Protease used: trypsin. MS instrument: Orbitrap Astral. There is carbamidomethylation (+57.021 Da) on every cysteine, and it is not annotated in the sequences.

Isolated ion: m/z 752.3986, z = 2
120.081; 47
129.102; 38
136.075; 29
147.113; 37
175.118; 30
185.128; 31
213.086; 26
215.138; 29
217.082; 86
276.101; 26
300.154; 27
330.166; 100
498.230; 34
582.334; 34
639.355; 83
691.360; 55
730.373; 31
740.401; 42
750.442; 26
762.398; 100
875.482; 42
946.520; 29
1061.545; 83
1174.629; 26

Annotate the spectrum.
129.10	y1-18
147.11	y1
185.13	internal AI
217.08	b2
300.15	internal IDA
330.17	b3
691.36	y7
762.40	y8
875.48	y9
946.52	y10
1061.55	y11
1174.63	y12

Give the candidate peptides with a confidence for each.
{"SELIDAIAASADISK": 0.99}